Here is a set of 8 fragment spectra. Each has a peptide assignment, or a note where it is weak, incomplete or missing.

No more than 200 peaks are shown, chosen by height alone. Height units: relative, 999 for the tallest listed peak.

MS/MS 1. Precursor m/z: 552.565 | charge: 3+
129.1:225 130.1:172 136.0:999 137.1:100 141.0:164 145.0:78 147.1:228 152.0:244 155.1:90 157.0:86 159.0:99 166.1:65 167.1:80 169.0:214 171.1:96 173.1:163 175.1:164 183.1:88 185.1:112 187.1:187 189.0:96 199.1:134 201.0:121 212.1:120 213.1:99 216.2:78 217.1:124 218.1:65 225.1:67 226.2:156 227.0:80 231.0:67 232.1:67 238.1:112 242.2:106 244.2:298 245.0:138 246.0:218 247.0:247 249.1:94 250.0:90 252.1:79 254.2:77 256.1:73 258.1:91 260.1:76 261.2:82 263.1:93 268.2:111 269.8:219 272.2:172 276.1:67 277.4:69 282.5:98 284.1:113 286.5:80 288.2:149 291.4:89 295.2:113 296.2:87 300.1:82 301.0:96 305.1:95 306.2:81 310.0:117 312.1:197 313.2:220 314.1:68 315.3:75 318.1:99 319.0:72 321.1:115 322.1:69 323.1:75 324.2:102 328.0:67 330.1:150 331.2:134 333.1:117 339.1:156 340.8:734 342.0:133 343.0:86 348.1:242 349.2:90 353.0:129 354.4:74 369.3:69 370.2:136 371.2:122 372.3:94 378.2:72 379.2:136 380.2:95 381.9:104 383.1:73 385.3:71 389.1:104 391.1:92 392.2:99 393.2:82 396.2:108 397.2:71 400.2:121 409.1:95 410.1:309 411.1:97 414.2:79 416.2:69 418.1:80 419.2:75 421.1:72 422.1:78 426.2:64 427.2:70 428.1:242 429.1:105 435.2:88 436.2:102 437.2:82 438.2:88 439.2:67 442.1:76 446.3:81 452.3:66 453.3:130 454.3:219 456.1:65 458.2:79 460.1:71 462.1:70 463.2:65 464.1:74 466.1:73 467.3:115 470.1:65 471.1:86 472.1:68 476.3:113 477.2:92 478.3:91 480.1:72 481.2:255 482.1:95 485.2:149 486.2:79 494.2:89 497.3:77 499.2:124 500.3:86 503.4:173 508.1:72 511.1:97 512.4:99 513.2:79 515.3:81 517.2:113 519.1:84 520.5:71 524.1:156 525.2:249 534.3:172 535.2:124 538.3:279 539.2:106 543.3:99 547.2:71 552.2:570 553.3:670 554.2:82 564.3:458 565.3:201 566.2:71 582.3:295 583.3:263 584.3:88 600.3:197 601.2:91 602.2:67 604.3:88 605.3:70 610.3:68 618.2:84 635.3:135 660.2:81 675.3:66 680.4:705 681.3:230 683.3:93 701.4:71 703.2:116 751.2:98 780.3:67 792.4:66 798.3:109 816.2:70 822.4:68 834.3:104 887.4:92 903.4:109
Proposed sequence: EGDGSATTDAAPATS(ph)PK (very likely) or EGDGSATTDAAPAT(ph)SPK (long shot)
These differ only in where the modification sits.
Explained intensity: 13% | Bond coverage: 7 of 16 | Protein match: Neuromodulin (Gap43, P06837) | Taxon: Mus musculus | Measured neutral mass: 1654.673 Da
What each peak is (best match): 147.1 y1 | 187.1 b2 | 244.2 y2 | 313.2 y3-H3PO4 | 340.8 y6²⁺ | 414.2 y4-H3PO4 | 512.4 y4 | 517.2 b6 | 582.3 y6-H3PO4 | 680.4 y6 | 681.3 y6+i | 822.4 y8 | 834.3 b9

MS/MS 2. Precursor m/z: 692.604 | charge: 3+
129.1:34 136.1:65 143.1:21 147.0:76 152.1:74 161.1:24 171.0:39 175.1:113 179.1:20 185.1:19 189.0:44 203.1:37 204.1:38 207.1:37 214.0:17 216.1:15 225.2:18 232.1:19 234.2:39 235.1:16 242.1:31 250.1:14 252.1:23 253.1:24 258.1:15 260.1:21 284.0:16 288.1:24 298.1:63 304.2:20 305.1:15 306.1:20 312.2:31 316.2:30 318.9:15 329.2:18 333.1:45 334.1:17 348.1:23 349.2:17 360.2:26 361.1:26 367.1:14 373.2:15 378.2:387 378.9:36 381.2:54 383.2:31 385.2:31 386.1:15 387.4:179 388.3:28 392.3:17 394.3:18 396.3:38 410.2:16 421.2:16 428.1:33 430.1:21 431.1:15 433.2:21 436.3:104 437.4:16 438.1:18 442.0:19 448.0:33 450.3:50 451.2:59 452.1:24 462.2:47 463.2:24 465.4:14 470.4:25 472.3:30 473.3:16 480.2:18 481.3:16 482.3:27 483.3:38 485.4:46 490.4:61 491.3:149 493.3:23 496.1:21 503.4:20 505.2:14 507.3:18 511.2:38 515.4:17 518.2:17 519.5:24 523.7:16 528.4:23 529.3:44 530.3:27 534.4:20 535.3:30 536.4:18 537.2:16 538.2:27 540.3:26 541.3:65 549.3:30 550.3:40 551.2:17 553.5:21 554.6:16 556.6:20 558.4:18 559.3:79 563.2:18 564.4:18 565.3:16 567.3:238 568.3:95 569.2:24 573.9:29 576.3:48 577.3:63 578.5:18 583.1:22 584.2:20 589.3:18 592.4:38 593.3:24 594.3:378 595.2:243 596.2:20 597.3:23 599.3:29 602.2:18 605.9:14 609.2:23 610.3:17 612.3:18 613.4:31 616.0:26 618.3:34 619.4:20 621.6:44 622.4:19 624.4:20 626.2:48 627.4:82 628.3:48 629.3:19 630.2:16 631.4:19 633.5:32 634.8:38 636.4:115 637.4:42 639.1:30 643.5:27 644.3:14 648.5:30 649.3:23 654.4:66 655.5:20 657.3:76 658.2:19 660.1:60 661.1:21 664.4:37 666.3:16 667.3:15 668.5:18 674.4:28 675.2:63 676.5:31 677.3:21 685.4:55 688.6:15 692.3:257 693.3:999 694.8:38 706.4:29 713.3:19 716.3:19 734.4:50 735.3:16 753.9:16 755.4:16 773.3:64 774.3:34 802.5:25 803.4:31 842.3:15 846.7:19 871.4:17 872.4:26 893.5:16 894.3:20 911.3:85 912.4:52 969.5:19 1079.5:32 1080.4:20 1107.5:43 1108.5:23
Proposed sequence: STANHDSES(ph)PVHS(ph)PSAHR (likely) or STANHDS(ph)ESPVHS(ph)PSAHR (long shot)
These differ only in where the modification sits.
Protein match: Lysosomal-trafficking regulator (Lyst, P97412) | Taxon: Mus musculus | Measured neutral mass: 2074.790 Da
What each peak is (best match): 171.0 b2-H2O | 175.1 y1 | 189.0 b2 | 260.1 b3 | 312.2 y2 | 383.2 y3 | 387.4 y7-H3PO4²⁺ | 436.3 y7²⁺ | 511.2 b5 | 567.3 y5 | 568.3 y5+i | 594.3 b11-H2O²⁺ | 626.2 b6 | 633.5 y11-H3PO4²⁺ | 636.4 y6-H3PO4 | 637.4 y6-H3PO4+i | 660.1 precursor-H3PO4³⁺ | 713.3 b7 | 734.4 y6 | 735.3 y6+i | 773.3 y7-H3PO4 | 774.3 y7-H3PO4+i | 842.3 b8 | 871.4 y7 | 911.3 b9-H3PO4 | 912.4 b9-H3PO4+i | 1107.5 b11-H3PO4 | 1108.5 b11-H3PO4+i

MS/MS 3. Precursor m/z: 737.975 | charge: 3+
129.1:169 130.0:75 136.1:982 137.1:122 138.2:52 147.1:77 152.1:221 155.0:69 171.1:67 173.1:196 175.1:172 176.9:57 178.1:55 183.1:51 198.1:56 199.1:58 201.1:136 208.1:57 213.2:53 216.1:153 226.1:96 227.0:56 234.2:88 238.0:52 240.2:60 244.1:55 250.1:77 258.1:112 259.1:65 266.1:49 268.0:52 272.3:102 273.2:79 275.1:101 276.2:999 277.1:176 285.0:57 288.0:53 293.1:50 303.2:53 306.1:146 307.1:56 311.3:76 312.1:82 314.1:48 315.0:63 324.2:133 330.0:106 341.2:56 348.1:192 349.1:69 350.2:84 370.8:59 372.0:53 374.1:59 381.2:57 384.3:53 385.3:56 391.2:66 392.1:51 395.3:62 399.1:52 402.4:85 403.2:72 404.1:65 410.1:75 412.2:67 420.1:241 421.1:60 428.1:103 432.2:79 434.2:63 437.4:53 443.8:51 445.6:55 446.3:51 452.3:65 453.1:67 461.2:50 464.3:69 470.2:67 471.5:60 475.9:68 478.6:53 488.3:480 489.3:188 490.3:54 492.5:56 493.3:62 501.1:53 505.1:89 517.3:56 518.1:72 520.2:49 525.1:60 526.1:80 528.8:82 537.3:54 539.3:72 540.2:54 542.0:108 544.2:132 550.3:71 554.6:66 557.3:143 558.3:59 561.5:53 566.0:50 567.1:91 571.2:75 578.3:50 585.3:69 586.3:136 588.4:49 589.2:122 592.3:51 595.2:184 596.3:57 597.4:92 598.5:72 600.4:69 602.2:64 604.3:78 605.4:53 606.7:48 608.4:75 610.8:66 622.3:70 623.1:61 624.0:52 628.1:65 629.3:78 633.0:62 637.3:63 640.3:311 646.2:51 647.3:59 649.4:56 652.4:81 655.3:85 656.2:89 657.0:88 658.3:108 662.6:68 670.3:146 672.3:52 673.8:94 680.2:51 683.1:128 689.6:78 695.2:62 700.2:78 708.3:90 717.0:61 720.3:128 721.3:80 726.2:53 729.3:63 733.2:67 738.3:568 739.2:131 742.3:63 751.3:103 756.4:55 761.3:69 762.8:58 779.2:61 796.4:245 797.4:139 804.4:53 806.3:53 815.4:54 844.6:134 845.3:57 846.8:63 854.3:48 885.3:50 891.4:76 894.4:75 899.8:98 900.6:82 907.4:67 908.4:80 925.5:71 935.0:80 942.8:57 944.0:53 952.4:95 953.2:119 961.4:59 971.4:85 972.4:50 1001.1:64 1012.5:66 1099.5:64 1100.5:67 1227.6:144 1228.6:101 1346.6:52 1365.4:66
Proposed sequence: LSQSVHHGASSEGS(ph)LS(ph)PDTR (toss-up) or LSQSVHHGASS(ph)EGSLS(ph)PDTR (long shot) or LSQSVHHGAS(ph)SEGSLS(ph)PDTR (long shot) or LSQS(ph)VHHGASSEGSLS(ph)PDTR (long shot)
These differ only in where the modification sits.
Protein match: Actin-binding protein WASF3 (Wasf3, Q8VHI6) | Taxon: Mus musculus | Measured neutral mass: 2210.903 Da
What each peak is (best match): 173.1 a2 | 175.1 y1 | 201.1 b2 | 258.1 y2-H2O or b5²⁺ | 276.2 y2 | 312.1 b3-NH3 | 391.2 y3 | 488.3 y4 | 489.3 y4+i | 557.3 y5-H3PO4 | 558.3 y5-H3PO4+i | 652.4 b6 | 655.3 y5 | 670.3 y6-H3PO4 | 673.8 b14-H3PO4²⁺ | 751.3 y6-NH3 | 894.4 y8-H3PO4

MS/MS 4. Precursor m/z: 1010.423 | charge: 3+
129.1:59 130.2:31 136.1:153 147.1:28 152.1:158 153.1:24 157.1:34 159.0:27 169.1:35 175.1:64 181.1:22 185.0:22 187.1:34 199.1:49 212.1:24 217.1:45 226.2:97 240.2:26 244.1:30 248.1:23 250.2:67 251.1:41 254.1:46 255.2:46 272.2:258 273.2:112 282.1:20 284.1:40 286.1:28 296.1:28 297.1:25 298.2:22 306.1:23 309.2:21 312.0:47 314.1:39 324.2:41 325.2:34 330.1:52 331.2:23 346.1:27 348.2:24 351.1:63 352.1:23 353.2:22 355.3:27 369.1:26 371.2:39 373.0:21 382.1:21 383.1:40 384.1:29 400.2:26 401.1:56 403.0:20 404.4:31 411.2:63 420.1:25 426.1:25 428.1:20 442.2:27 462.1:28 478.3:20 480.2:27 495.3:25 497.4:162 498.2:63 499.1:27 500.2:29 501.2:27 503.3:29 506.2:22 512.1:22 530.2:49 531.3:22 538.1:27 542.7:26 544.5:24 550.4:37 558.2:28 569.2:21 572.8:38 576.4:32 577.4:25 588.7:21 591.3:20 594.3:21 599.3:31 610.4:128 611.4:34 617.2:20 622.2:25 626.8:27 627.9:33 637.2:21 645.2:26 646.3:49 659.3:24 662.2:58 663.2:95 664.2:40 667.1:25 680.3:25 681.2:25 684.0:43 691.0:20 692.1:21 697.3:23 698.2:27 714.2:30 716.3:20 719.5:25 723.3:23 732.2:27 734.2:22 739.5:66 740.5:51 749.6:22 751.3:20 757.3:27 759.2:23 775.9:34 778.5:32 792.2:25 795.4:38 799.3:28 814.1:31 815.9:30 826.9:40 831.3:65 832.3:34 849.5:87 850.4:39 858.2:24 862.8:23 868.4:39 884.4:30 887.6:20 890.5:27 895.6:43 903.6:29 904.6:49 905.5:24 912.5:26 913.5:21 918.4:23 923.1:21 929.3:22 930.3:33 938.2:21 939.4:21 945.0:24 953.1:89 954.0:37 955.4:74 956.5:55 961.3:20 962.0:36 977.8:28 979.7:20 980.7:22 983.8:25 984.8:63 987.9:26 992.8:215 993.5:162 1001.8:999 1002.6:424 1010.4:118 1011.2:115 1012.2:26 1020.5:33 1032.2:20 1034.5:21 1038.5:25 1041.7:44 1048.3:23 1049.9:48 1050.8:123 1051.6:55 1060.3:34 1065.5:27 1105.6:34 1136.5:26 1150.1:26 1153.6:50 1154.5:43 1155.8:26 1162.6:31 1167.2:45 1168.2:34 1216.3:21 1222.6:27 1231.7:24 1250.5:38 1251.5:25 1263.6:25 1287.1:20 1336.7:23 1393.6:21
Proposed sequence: no confident match
Measured neutral mass: 3028.247 Da

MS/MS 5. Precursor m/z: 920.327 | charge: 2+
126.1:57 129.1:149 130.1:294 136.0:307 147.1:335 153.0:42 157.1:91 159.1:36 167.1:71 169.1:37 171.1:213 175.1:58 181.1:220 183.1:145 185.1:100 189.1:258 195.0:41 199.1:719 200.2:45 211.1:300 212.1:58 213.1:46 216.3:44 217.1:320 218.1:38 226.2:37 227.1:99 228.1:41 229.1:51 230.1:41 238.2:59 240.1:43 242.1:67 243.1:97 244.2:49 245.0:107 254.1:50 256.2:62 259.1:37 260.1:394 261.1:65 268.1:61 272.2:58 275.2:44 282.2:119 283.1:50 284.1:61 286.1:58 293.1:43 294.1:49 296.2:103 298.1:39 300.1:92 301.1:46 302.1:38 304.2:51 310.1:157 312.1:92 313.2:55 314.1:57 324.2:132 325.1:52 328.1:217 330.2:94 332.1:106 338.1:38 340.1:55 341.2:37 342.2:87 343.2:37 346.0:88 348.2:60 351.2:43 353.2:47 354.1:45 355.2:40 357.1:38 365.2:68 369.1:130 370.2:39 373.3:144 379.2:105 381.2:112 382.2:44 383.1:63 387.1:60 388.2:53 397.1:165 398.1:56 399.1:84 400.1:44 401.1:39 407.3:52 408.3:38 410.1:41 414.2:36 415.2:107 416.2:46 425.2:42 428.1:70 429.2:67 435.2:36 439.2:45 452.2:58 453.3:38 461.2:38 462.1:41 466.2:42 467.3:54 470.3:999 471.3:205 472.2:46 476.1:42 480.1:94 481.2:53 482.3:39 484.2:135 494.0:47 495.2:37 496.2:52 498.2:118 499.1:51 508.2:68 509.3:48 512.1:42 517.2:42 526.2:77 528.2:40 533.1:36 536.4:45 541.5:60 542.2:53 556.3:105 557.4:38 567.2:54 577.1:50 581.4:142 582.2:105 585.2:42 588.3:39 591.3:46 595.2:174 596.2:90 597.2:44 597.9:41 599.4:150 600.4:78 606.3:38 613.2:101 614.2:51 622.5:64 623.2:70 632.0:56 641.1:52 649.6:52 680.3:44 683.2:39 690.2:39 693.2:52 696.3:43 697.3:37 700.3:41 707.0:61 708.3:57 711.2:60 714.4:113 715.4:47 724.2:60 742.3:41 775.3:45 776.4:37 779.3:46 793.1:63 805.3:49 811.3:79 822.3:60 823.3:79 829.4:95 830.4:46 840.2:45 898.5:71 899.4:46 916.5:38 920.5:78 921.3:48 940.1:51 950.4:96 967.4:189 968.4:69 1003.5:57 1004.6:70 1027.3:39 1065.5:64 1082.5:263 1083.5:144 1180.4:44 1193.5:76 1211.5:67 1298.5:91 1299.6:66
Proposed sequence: ESES(ph)EDSS(ph)DDEPLIK (toss-up) or ESES(ph)EDS(ph)SDDEPLIK (long shot) or ESESEDS(ph)S(ph)DDEPLIK (long shot)
These differ only in where the modification sits.
Protein match: Protein DEK (Dek, Q7TNV0) | Taxon: Mus musculus | Measured neutral mass: 1838.639 Da
What each peak is (best match): 129.1 y1-H2O | 130.1 y1-NH3 | 147.1 y1 | 189.1 a2 | 199.1 b2-H2O | 217.1 b2 | 243.1 y2-NH3 | 260.1 y2 | 328.1 b3-H2O | 346.0 b3 | 373.3 y3 | 415.2 b4-H3PO4 or y7²⁺ | 470.3 y4 | 471.3 y4+i | 581.4 y5-H2O | 599.4 y5 | 600.4 y5+i | 714.4 y6 | 715.4 y6+i | 829.4 y7 | 830.4 y7+i | 898.5 y8-H3PO4 | 899.4 y8-H3PO4+i | 1065.5 y9-H2O | 1180.4 y10-H2O

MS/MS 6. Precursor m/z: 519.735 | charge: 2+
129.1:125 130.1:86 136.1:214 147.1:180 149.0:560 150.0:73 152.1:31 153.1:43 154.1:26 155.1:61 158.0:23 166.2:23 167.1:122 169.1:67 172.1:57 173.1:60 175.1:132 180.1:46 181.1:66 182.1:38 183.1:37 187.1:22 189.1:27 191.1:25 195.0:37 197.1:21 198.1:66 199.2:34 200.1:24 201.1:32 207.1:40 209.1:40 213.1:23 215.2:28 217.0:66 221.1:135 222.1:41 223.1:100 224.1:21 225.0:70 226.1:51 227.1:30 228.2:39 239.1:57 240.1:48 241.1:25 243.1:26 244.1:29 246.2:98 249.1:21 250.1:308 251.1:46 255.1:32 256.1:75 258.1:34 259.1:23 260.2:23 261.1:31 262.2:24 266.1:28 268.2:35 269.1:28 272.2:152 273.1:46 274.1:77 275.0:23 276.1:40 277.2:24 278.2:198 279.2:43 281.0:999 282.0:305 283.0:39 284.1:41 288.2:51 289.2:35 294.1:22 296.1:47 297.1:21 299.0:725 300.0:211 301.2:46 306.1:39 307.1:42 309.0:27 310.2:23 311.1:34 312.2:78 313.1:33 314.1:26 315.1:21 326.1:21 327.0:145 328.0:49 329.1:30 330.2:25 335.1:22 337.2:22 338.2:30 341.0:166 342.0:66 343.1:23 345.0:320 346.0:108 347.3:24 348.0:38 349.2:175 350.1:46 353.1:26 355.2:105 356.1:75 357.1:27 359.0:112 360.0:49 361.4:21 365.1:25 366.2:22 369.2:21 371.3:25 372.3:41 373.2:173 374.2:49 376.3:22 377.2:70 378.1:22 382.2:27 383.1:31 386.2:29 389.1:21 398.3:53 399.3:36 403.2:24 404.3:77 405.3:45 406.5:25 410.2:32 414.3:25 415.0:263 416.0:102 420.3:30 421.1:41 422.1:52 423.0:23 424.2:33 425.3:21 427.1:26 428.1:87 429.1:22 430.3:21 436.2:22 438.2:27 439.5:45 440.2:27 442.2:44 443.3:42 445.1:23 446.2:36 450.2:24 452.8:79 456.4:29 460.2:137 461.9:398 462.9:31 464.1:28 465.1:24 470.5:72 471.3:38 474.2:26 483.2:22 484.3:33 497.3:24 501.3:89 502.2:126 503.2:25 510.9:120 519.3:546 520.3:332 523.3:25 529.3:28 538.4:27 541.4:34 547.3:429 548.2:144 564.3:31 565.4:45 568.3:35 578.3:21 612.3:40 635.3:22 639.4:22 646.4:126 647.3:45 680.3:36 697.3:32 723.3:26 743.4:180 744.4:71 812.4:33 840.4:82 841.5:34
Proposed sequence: not identified
Measured neutral mass: 1037.455 Da

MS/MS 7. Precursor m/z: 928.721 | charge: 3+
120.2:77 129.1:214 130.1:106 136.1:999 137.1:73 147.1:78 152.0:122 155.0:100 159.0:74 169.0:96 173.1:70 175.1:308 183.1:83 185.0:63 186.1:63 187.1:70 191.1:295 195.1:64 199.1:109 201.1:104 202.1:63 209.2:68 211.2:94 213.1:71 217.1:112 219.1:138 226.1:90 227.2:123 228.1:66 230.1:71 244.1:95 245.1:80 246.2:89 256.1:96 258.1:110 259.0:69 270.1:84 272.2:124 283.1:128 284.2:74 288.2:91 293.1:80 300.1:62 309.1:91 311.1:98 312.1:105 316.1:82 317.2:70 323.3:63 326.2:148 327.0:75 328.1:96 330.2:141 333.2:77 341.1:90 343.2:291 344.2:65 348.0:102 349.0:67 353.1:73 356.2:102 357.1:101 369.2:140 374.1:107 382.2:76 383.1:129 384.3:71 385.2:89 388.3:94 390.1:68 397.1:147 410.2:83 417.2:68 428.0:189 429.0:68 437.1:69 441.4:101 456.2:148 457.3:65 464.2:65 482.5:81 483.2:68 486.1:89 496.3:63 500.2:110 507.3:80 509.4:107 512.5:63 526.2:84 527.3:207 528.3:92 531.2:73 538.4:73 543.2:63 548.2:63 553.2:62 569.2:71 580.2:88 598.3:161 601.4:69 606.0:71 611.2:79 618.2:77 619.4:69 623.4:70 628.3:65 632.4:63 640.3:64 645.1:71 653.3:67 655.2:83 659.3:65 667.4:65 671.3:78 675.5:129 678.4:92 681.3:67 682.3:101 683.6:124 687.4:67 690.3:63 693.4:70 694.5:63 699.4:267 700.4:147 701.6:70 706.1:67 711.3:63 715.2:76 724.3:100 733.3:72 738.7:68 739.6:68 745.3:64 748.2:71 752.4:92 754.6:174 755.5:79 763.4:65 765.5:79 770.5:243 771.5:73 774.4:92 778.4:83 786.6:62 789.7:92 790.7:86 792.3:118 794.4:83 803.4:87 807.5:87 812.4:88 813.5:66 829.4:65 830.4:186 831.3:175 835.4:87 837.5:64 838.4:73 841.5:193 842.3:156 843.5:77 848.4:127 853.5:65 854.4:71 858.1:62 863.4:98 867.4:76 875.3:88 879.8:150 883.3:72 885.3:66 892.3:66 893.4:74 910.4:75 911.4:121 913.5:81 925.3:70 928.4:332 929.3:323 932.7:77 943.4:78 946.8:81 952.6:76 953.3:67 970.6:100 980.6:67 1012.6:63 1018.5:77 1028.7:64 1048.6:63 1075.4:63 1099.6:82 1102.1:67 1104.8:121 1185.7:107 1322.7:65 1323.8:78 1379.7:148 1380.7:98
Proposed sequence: AFYGS(ph)EEDEAKGPGS(ph)EEAATAALPAR (very likely) or AFY(ph)GSEEDEAKGPGS(ph)EEAATAALPAR (long shot)
These differ only in where the modification sits.
Explained intensity: 24% | Bond coverage: 14 of 25 | Protein match: AP-3 complex subunit beta-2 (Ap3b2, Q9JME5) | Taxon: Mus musculus | Measured neutral mass: 2783.141 Da
What each peak is (best match): 136.1 Y immonium | 175.1 y1 | 191.1 a2 | 201.1 b2-H2O | 219.1 b2 | 246.2 y2 | 326.2 y3-NH3 | 343.2 y3 | 382.2 b3 | 456.2 y4 | 527.3 y5 | 528.3 y5+i | 598.3 y6 | 682.3 b13-H3PO4²⁺ or y7-NH3 | 699.4 y7 | 700.4 y7+i | 752.4 y8-H2O | 770.5 y8 | 771.5 y8+i | 794.4 b15-H3PO4²⁺ or y16-H2O²⁺ | 803.4 y16²⁺ | 841.5 y9 | 970.6 y10 | 1099.6 y11 | 1379.7 y15-H3PO4 | 1380.7 y15-H3PO4+i

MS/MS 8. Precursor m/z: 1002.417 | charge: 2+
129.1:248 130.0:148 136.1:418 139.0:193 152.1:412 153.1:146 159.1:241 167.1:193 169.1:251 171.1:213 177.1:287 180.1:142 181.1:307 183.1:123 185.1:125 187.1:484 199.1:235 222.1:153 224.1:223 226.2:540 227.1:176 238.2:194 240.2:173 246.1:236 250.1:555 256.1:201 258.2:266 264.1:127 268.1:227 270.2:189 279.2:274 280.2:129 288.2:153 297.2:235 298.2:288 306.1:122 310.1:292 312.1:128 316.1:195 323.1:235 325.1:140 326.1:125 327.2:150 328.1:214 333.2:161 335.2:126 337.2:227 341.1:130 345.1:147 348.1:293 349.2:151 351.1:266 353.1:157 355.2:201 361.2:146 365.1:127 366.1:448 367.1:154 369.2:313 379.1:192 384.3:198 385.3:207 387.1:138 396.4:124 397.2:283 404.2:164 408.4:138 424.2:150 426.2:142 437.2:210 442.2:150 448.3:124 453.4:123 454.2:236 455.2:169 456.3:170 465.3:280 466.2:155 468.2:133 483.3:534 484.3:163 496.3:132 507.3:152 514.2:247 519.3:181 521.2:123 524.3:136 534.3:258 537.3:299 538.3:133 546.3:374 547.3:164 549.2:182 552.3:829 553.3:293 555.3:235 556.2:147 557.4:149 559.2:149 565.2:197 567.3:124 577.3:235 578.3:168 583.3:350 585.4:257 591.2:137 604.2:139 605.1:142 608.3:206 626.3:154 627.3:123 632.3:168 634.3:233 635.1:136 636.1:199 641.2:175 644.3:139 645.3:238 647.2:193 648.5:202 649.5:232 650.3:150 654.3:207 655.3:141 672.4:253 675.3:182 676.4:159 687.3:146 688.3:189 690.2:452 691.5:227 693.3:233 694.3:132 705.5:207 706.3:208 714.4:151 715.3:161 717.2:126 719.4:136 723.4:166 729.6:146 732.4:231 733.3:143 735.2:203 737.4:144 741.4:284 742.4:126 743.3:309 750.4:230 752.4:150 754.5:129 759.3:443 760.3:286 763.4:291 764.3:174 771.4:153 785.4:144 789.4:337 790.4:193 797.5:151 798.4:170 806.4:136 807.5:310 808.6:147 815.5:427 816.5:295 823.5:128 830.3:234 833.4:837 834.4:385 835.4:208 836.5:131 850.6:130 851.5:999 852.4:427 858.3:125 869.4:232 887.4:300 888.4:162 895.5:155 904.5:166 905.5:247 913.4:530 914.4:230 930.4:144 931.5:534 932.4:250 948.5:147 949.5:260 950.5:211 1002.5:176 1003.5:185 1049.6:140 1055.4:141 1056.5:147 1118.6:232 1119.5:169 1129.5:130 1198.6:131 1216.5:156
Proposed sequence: KPASVS(ph)PTTPTS(ph)PTEGEAS (likely) or KPASVS(ph)PTTPT(ph)SPTEGEAS (long shot) or KPASVSPT(ph)TPTS(ph)PTEGEAS (long shot)
These differ only in where the modification sits.
Protein match: Cytoplasmic dynein 1 light intermediate chain 1 (Dync1li1, Q8R1Q8) | Taxon: Mus musculus | Measured neutral mass: 2002.819 Da
What each peak is (best match): 177.1 y2 | 226.2 b2 | 279.2 b3-H2O | 297.2 b3 | 306.1 y3 | 366.1 b4-H2O | 384.3 b4 | 465.3 b5-H2O | 483.3 b5 | 484.3 b5+i | 552.3 b6-H3PO4 | 553.3 b6-H3PO4+i | 632.3 b6-H2O | 690.2 y7 | 719.4 a7 | 750.4 b8-H3PO4 | 759.3 y8-H3PO4 | 830.3 b8-H2O | 851.5 b9-H3PO4 | 852.4 b9-H3PO4+i | 931.5 b9-H2O | 948.5 b10-H3PO4 | 949.5 b9 | 1049.6 b11-H3PO4 | 1055.4 y10 | 1216.5 b12-H3PO4

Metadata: Species: Mus musculus. MS/MS acquired on Orbitrap Fusion Lumos. Fragment masses are of low resolution, good to about 0.5 m/z.